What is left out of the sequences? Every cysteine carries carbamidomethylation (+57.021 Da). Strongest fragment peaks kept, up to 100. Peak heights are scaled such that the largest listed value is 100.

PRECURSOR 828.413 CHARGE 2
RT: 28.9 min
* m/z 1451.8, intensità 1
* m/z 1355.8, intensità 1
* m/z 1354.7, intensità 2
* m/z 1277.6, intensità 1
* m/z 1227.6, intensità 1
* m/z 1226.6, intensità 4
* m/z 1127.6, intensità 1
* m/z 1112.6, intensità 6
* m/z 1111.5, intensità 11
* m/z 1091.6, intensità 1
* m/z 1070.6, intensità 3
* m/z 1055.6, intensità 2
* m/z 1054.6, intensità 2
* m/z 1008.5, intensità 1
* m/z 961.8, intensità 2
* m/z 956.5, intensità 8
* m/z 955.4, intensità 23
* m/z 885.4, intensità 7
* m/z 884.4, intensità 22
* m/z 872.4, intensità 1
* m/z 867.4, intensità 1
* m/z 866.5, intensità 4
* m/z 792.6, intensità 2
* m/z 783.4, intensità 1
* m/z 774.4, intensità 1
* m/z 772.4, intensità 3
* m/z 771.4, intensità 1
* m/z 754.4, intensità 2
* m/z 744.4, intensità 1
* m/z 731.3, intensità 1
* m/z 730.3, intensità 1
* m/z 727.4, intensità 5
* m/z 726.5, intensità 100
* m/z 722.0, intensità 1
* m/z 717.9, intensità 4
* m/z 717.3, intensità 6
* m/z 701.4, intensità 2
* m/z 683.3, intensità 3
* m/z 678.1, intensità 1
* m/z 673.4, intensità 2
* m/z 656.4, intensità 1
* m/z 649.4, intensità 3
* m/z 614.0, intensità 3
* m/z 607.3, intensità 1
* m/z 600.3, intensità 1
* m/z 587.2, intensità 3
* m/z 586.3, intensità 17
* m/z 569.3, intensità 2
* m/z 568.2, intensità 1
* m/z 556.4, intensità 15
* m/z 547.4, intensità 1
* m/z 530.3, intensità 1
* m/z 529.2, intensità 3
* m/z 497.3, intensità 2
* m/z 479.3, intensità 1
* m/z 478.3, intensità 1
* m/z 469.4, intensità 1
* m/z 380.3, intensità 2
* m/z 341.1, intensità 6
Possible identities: {"EERENNLPEDILGK": 0.90}
Modifications: none; Formula: C69H114N20O27; Calculated mass: 1654.8162 Da; Intensity explained: 23%; Bond coverage: 4 of 13; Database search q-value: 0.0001; Protein match: Disks large-associated protein 1 (DLGAP1, O14490); Neutral mass: 1654.811 Da; Stretches of unproven order: E1-N6, P8-E9, I11-K14
Fragment assignments: b9^2 = 556.4; b10^2 = 614.0; b6 = 772.4; y8-18 = 866.5; y8 = 884.4; b7 = 885.4; b9 = 1111.5; b10 = 1226.6; b10 iso1 = 1227.6

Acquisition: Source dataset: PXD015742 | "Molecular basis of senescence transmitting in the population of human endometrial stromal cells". Sample source (organism): Homo sapiens. The sample: strain: endometrial stromal cells from menstrual blood; material: conditioned medium (secretome); treatment: sublethal H2O2 oxidative stress (senescent); time: 7 days after oxidative stress; medium: serum-free DMEM/F12, 16 h conditioning. The protein sample was treated with trypsin for digestion. Mass spectrometer used: LTQ Orbitrap Velos. Fragment masses are of low resolution, good to about 0.5 m/z.